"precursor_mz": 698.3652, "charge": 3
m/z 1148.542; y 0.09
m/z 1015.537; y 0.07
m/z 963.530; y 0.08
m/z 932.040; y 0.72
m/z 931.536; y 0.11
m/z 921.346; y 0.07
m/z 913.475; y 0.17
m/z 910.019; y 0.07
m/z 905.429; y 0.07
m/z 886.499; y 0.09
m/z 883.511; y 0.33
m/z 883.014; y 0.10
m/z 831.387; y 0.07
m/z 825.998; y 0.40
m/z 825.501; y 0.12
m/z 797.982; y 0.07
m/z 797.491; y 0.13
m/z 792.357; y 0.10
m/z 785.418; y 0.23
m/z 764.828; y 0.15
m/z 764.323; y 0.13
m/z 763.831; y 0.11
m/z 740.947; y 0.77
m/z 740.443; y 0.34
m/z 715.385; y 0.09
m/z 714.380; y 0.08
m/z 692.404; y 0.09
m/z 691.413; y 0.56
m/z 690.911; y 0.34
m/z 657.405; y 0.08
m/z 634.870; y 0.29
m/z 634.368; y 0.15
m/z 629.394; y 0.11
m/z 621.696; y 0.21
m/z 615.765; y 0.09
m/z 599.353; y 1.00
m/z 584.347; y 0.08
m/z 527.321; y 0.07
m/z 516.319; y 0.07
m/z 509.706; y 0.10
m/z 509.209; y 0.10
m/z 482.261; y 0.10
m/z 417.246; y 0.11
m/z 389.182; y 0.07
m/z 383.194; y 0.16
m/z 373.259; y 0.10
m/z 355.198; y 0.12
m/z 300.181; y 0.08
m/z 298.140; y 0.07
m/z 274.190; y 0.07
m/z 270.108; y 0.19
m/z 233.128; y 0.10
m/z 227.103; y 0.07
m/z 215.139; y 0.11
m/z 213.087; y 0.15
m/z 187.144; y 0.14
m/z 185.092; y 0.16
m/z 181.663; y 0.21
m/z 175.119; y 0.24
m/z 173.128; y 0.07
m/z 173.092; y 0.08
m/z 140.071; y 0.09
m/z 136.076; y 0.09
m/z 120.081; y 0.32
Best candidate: TALFDTSASLAEQELVAQAK
Confidence: very likely, 90%
Could also be: none close
Monoisotopic mass: 2092.0688 Da | Mass error: +2.4 ppm | Backbone bonds with an ion: 6 of 19 | Precursor neutral mass: 2092.074 Da
Peak labels: y4 (417.25); y5 +V (516.32); y6 +L (629.39); y8 +QE (886.50); y9 +E (1015.54); b2 +TA (173.09); y7-H2O (740.44); y14-NH3 2+ (714.38); imm(F) (120.08)

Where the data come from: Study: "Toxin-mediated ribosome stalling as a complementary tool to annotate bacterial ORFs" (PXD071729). Material from Mycobacterium tuberculosis H37Rv was analysed. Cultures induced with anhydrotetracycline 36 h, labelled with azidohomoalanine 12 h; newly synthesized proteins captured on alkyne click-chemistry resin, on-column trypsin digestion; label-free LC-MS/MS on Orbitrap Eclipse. Digestion was done with trypsin. Which instrument? Orbitrap Eclipse.